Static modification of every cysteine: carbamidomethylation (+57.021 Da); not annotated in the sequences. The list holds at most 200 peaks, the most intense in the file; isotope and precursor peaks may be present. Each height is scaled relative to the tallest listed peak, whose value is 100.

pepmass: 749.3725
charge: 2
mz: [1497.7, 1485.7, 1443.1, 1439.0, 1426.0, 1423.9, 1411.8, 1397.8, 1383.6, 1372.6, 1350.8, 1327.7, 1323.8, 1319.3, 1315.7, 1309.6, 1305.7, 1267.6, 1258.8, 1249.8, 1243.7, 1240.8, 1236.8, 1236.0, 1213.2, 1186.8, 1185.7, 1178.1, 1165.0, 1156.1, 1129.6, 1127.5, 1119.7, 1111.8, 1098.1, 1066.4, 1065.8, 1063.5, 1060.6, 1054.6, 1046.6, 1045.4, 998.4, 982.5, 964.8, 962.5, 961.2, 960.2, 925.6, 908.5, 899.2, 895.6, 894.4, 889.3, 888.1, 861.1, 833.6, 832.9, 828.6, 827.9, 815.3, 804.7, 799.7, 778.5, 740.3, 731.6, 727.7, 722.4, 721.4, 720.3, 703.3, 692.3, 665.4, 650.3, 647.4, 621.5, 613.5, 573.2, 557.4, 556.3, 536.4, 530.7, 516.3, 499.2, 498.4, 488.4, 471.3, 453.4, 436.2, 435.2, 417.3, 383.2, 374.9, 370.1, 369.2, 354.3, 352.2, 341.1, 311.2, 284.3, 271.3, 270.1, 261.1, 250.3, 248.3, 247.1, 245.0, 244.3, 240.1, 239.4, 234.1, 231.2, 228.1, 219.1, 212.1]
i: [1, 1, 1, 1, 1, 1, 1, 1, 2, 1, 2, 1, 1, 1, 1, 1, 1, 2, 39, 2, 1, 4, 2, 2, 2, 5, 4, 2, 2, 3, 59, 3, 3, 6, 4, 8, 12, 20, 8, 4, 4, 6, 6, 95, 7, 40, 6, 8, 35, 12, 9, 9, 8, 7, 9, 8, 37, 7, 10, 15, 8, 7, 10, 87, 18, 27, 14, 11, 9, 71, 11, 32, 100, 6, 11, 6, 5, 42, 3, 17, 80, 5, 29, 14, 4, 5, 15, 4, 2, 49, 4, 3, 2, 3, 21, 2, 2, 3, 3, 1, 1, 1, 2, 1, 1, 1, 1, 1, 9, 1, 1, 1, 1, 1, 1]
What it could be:
#1 [Delta:H(2)C(2)]-VNEFGFIETPYR (probable, 90%)
Modified residues: an acetaldehyde adduct on the N-terminus; Calculated mass: 1496.7300 Da; Explained intensity: 71%; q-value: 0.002; Species: Staphylococcus aureus; Order not fixed by the main ion series: V1-N2, P10-R12
Assigned peaks: 240.1 b2; 352.2 b3-NH3; 369.2 b3; 370.1 b3 isotope; 417.3 y3-H2O; 435.2 y3; 436.2 y3 isotope; 488.4 a4; 498.4 b4-H2O; 499.2 b4-NH3; 516.3 b4; 536.4 y4; 556.3 b5-NH3; 557.4 b5-NH3 isotope; 573.2 b5; 647.4 y5-H2O; 665.4 y5; 703.3 b6-NH3; 720.3 b6; 721.4 b6 isotope; 740.3 parent-H2O 2+; 778.5 y6; 833.6 b7; 908.5 y7-NH3; 925.6 y7; 962.5 b8; 982.5 y8; 1063.5 b9; 1111.8 y9-H2O; 1129.6 y9; 1240.8 y10-H2O; 1258.8 y10

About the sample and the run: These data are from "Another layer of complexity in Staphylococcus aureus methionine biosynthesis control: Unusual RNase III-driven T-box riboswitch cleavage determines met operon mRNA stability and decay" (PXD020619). Biological source: Staphylococcus aureus subsp. aureus str. Newman. The sample: strain: Newman; material: cells; medium: chemically defined medium without methionine; treatment: methionine addition after methionine deprivation; dose: 10 mM methionine. The digestion used trypsin. Fragments were measured at unit resolution, so match them within 0.5 m/z.